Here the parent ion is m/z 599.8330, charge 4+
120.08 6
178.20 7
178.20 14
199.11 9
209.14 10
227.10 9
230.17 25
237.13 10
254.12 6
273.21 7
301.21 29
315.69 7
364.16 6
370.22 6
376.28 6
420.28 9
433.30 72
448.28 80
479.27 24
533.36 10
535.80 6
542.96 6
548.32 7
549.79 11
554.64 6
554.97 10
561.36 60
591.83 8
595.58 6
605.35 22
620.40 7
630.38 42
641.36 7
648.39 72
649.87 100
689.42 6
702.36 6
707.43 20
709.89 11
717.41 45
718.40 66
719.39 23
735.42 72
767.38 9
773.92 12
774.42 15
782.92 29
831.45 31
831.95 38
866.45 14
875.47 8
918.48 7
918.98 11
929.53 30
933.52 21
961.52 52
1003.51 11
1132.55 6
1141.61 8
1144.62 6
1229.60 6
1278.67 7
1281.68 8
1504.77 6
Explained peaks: 120.08 is Imm-F | 199.11 is internal PE-CO | 209.14 is internal HV-CO | 227.10 is internal PE | 230.17 is tag ion | 237.13 is internal HV | 273.21 is a1 | 301.21 is b1 | 364.16 is internal PEH | 370.22 is internal VNR | 376.28 is y1 | 420.28 is a2 | 433.30 is y2 | 448.28 is b2 | 479.27 is y11+++ | 533.36 is a3 | 548.32 is y3 | 549.79 is b8++ | 554.64 is y13+++ | 554.97 is y13+++ iso1 | 561.36 is b3 | 591.83 is y9-NH3++ | 595.58 is p-NH3++++ | 605.35 is y4 | 620.40 is a4 | 630.38 is b4-H2O | 641.36 is y10-NH3++ | 648.39 is b4 | 649.87 is y10++ | 702.36 is y5-NH3 | 707.43 is a5 | 709.89 is y11-NH3++ | 717.41 is b5-H2O | 718.40 is y11++ | 719.39 is y5 | 735.42 is b5 | 773.92 is b12-H2O++ | 774.42 is b12-NH3++ | 782.92 is b12++ | 831.45 is y13++ | 831.95 is y13++ iso1 | 866.45 is y14-NH3++ | 918.48 is y15++ | 918.98 is y15++ iso1 | 929.53 is y7 | 933.52 is a7 | 961.52 is b7
Candidate: (tmt)-AFLSSPEHVNRPINGN(deam)GK(tmt)
Est. probability: 0.99
Formula: C100[13C]8H172N28[15N]2O31; Theoretical neutral mass: 2395.3014 Da; Backbone bonds with an ion: 14 of 17; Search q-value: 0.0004; Measured neutral mass: 2395.303 Da; Order not shown by the fragments: P6-E7, V9-R11

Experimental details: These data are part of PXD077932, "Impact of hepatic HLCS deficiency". Sample from Mus musculus. Recorded for this sample: run type: fraction series; material: liver; genotype: Hlcs floxed; time: 24 h fasted; tmt mix: eGFP-injected control and iCre-injected Hlcs liver knockout; fraction: 8. The digest was prepared with trypsin. Fragmentation by HCD; spectra measured on Orbitrap Fusion Lumos.